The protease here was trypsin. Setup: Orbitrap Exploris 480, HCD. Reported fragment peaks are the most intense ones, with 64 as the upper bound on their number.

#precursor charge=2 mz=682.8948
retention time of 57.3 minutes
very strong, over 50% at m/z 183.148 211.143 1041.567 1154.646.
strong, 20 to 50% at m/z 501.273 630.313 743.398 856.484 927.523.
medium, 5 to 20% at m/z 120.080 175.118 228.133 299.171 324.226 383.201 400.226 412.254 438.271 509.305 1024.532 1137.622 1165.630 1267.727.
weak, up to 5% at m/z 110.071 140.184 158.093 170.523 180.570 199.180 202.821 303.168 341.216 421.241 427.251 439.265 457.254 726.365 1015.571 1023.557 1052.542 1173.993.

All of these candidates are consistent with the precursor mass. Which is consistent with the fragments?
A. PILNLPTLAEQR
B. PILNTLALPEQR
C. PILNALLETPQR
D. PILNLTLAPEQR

PILNALLETPQR, candidate C. The b and y ion matches total 8 for A, 8 for B, 14 for C and 8 for D.

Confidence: 0.99
Assignments: 183.148 a_2; 1154.646 y_10; 211.143 b_2; 1041.567 y_9; 743.398 y_6; 856.484 y_7; 501.273 y_4; 927.523 y_8; 630.313 y_5; 324.226 b_3; 400.226 y_3; 383.201 y_3-NH3; 175.118 y_1; 1267.727 y_11; 412.254 int. ILNA; 299.171 int. LNA; 509.305 b_5; 228.133 int. LN; 1024.532 y_9-NH3; 438.271 b_4; 1137.622 y_10-NH3; 421.241 b_4-NH3; 427.251 int. ALLE; 1023.557 y_9-H2O; 341.216 int. ILN; 726.365 y_6-NH3; 158.093 y_1-NH3